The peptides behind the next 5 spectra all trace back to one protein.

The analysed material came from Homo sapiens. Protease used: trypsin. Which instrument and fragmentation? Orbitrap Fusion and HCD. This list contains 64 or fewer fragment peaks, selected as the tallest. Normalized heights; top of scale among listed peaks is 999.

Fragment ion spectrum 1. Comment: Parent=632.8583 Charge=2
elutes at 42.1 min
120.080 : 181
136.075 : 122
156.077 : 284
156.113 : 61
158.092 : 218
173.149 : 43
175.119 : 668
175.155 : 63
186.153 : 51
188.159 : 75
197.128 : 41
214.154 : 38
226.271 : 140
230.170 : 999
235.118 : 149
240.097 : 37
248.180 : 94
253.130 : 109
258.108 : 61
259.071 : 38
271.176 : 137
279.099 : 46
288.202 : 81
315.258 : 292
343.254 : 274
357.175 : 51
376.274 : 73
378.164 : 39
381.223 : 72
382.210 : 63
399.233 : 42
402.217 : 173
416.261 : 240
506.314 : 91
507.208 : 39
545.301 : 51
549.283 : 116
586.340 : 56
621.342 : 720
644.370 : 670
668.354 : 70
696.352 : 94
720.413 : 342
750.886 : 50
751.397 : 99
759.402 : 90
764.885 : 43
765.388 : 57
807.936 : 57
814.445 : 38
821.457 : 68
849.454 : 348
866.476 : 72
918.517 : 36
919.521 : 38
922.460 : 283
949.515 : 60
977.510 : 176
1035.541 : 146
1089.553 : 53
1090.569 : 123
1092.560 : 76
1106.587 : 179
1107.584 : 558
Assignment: [+229.1629]-IYDVEQLR, confident
Fragment matches: 230.170 is tag ion; 621.342 is b3; 644.370 is y5; 175.119 is y1; 849.454 is b5; 720.413 is b4; 315.258 is a1; 922.460 is y7; 343.254 is b1; 416.261 is y3; 158.092 is y1-NH3; 977.510 is b6; 271.176 is y2-NH3; 136.075 is Y immonium; 506.314 is b2; 759.402 is y6; 288.202 is y2; 821.457 is a5; 258.108 is int(EQ); 949.515 is a6; 545.301 is y4; 357.175 is int(VEQ); 279.099 is int(YD); 399.233 is y3-NH3; 507.208 is int(YDVE); 378.164 is int(YDV); 240.097 is int(EQ-H2O)

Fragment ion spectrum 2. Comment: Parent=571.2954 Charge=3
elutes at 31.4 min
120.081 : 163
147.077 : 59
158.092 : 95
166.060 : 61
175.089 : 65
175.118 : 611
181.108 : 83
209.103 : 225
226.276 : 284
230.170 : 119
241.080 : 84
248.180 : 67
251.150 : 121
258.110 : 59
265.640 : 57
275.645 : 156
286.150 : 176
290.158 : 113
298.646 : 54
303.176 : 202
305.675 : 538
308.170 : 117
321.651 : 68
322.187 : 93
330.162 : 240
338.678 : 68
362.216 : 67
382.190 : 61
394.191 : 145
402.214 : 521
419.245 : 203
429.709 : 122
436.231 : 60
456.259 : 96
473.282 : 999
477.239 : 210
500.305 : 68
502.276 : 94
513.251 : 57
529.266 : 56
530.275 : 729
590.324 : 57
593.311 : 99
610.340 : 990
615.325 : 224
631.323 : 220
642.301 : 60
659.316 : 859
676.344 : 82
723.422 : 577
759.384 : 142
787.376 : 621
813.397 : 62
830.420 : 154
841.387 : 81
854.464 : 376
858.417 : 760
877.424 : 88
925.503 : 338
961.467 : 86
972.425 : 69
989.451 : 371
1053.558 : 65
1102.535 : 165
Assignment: [+229.1629]-GDQEQAMLHAVQR, confident
Fragment matches: 473.282 is y4; 610.340 is y5; 659.316 is b4; 858.417 is b6; 530.275 is b3; 787.376 is b5; 175.118 is y1; 723.422 is y6; 305.675 is y5++; 402.214 is b2; 854.464 is y7; 989.451 is b7; 925.503 is y8; 209.103 is int(HA); 631.323 is a4; 303.176 is y2; 286.150 is y2-NH3; 1102.535 is b8; 830.420 is a6; 759.384 is a5; 251.150 is int(LH); 230.170 is tag ion; 308.170 is int(HAV); 593.311 is y5-NH3; 456.259 is y4-NH3; 158.092 is y1-NH3; 502.276 is a3; 322.187 is int(LHA); 181.108 is int(HA-CO); 841.387 is b6-NH3; 972.425 is b7-NH3; 362.216 is y6++; 1053.558 is y9; 382.190 is int(MLH); 436.231 is int(HAVQ); 258.110 is int(QE); 513.251 is b3-NH3

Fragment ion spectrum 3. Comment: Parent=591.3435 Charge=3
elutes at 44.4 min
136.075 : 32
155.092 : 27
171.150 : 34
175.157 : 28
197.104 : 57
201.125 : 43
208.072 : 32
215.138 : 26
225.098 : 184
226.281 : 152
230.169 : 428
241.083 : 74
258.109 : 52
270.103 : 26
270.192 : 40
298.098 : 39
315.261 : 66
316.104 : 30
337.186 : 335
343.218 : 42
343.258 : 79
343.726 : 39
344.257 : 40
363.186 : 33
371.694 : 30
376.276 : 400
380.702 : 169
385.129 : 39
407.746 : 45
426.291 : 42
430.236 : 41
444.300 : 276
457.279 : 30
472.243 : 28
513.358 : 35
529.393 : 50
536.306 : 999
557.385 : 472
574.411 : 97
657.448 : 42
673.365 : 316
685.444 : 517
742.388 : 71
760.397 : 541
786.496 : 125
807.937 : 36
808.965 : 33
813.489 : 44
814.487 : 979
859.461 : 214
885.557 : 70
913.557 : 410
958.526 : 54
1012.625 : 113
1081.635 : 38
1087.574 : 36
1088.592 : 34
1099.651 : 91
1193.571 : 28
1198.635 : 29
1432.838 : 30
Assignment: [+229.1629]-ITLQEVVSHC[+57.0215]K[+229.1629], confident
Fragment matches: 536.306 is y2; 814.487 is b5; 760.397 is y4; 685.444 is b4; 557.385 is b3; 230.169 is tag ion; 913.557 is b6; 376.276 is y1; 337.186 is y3++; 673.365 is y3; 444.300 is b2; 859.461 is y5; 225.098 is int(SH); 380.702 is y4++; 786.496 is a5; 1012.625 is b7; 1099.651 is b8; 742.388 is y4-H2O; 885.557 is a6; 315.261 is a1; 197.104 is int(SH-CO); 958.526 is y6; 258.109 is int(QE); 529.393 is a3; 426.291 is b2-H2O; 657.448 is a4; 430.236 is y5++; 298.098 is int(HC[+57.0215]); 385.129 is int(SHC[+57.0215]); 1081.635 is b8-H2O; 1087.574 is y7; 371.694 is y4-H2O++; 472.243 is int(TLQE); 215.138 is int(TL); 270.103 is int(HC[+57.0215]-CO)

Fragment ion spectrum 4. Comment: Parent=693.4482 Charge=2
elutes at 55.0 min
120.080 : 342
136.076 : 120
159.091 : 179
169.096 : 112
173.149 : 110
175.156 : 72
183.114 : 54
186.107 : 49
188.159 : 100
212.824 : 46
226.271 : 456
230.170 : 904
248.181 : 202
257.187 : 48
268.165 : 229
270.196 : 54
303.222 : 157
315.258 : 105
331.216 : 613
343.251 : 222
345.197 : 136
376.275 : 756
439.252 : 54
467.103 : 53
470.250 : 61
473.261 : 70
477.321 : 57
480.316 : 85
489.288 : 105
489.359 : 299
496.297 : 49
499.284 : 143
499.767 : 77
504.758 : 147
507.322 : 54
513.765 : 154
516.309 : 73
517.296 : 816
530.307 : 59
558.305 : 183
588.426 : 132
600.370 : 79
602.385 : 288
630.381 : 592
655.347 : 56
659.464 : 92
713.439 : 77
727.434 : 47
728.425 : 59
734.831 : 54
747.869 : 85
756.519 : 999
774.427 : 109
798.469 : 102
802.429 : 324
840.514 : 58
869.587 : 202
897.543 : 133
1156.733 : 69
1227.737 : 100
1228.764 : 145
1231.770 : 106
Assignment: [+229.1629]-TWLPAVIK[+229.1629], confident
Fragment matches: 756.519 is y5; 230.170 is tag ion; 517.296 is b2; 376.275 is y1; 331.216 is b1; 630.381 is b3; 489.359 is y2; 602.385 is a3; 268.165 is int(PAV); 159.091 is W immonium; 303.222 is a1; 499.284 is b2-H2O; 897.543 is b6; 588.426 is y3; 169.096 is int(PA); 798.469 is b5; 659.464 is y4; 727.434 is b4

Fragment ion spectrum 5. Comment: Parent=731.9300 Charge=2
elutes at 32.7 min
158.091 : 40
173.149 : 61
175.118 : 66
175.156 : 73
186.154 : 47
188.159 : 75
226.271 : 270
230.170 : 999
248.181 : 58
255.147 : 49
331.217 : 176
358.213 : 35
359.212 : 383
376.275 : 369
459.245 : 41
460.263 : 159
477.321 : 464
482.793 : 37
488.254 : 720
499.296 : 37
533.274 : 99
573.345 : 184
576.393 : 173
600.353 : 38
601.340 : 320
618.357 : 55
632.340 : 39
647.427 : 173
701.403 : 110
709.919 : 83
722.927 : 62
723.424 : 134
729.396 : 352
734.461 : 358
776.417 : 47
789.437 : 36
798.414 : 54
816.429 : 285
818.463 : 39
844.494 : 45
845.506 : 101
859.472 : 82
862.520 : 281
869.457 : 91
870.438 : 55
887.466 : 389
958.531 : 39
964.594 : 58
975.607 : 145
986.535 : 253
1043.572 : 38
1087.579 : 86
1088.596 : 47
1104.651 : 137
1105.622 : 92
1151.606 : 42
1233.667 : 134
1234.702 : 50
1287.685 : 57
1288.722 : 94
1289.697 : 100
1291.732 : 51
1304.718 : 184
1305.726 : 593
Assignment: [+229.1629]-EEIQSAVTK[+229.1629], confident
Fragment matches: 230.170 is tag ion; 488.254 is b2; 477.321 is y2; 887.466 is b6; 359.212 is b1; 376.275 is y1; 734.461 is y5; 729.396 is b4; 601.340 is b3; 816.429 is b5; 862.520 is y6; 986.535 is b7; 573.345 is a3; 331.217 is a1; 576.393 is y3; 647.427 is y4; 460.263 is a2; 975.607 is y7; 1104.651 is y8; 723.424 is parent-NH3++; 701.403 is a4; 869.457 is b6-H2O; 1087.579 is b8; 859.472 is a6; 722.927 is parent-H2O++; 870.438 is b6-NH3; 798.414 is b5-H2O

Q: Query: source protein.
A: Ras GTPase-activating-like protein IQGAP3 (IQGAP3, Q86VI3).